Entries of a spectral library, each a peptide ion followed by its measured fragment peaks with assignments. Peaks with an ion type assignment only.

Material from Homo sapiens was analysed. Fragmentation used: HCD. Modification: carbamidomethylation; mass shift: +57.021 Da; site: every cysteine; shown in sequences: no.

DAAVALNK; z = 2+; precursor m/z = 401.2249
mz[115.087]=3 (AA-CO internal)
mz[129.102]=17 (y1-H2O)
mz[130.086]=3 (y1-NH3)
mz[143.081]=3 (AA internal)
mz[143.117]=15 (AV-CO internal)
mz[147.112]=7 (y1)
mz[157.133]=4 (AL-CO internal)
mz[159.076]=100 (a2)
mz[171.112]=15 (AV internal)
mz[185.128]=5 (AL internal)
mz[187.071]=93 (b2)
mz[228.133]=3 (LN internal)
mz[240.097]=1 (b3-H2O)
mz[242.149]=16 (AAV internal)
mz[243.144]=4 (y2-H2O)
mz[244.128]=13 (y2-NH3)
mz[258.107]=41 (b3)
mz[261.155]=45 (y2)
mz[272.675]=1 (y5++)
mz[284.195]=3 (VAL internal)
mz[299.170]=5 (ALN internal)
mz[329.181]=2 (a4)
mz[355.233]=4 (AVAL internal)
mz[357.173]=4 (b4)
mz[357.211]=3 (y3-NH3)
mz[374.239]=25 (y3)
mz[398.238]=2 (VALN internal)
mz[428.252]=2 (y4-NH3)
mz[445.275]=78 (y4)
mz[544.343]=57 (y5)
mz[598.355]=2 (y6-NH3)
mz[615.380]=75 (y6)
ID confidence: confident

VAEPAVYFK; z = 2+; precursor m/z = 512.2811
mz[120.082]=14 (imm(F))
mz[129.103]=26 (y1-H2O)
mz[130.088]=8 (y1-NH3)
mz[136.076]=53 (imm(Y))
mz[141.103]=7 (PA-CO internal)
mz[143.118]=76 (a2)
mz[147.114]=26 (y1)
mz[169.098]=27 (PA internal)
mz[171.113]=100 (b2)
mz[173.093]=4 (AE-CO internal)
mz[201.088]=17 (AE internal)
mz[263.140]=5 (VY internal)
mz[268.166]=34 (PAV internal)
mz[294.183]=22 (y2)
mz[300.157]=6 (b3)
mz[334.177]=4 (AVY internal)
mz[362.707]=27 (y6++)
mz[379.200]=21 (b4-H2O)
mz[397.209]=3 (b4)
mz[431.232]=20 (PAVY internal)
mz[457.246]=67 (y3)
mz[468.248]=6 (b5)
mz[503.764]=4 (p-NH3++)
mz[556.315]=24 (y4)
mz[578.301]=15 (PAVYF internal)
mz[627.351]=20 (y5)
mz[724.403]=93 (y6)
mz[835.440]=13 (y7-H2O)
mz[924.487]=28 (y8)
ID confidence: confident